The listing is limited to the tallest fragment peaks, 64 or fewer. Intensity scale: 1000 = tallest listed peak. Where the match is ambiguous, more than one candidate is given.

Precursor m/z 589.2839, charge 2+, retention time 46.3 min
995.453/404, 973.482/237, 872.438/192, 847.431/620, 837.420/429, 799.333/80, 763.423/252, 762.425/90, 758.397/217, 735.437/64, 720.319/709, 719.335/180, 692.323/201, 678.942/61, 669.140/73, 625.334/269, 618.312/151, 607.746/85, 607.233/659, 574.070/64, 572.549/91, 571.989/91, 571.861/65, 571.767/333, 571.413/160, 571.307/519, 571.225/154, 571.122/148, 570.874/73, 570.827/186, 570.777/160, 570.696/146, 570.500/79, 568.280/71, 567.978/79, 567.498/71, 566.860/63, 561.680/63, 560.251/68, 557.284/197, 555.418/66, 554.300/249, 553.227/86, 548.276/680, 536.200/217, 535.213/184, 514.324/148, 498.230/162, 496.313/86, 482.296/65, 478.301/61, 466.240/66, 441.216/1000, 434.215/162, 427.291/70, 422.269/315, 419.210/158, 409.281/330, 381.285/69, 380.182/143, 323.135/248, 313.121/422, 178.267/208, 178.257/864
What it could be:
* QPDPDAIKM(+15.99)F (secure)
Precursor error: +4.0 ppm
Explained intensity: 45%
Bonds covered: 5 of 9
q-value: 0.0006
Protein: CUGBP Elav-like family member 2 (CELF2, O95319)
Species: Homo sapiens
Neutral mass: 1176.553 Da
Order not fixed by the main ion series: Q1-D3, P4-D5, M9-F10
Assigned peaks: [(441.216, "y3"), (720.319, "b7-17"), (607.233, "b6-17"), (847.431, "b8-18"), (837.420, "y7"), (313.121, "y2"), (995.453, "b9-17"), (625.334, "y5"), (554.300, "y4"), (323.135, "b3-18"), (536.200, "b5-17"), (557.284, "precursor-64^2"), (535.213, "b5-18"), (719.335, "b7-18"), (498.230, "b9-17^2"), (419.210, "y7^2"), (553.227, "b5")]

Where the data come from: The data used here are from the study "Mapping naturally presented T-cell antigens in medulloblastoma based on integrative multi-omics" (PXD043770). Taxonomy: Homo sapiens. Conditions of this sample: material: brain tumor tissue; clinical group: medulloblastoma; extract: HLA class I immunoprecipitation (W6/32). The samples were not digested with a protease. Data were collected with CID fragmentation on Orbitrap Fusion Lumos.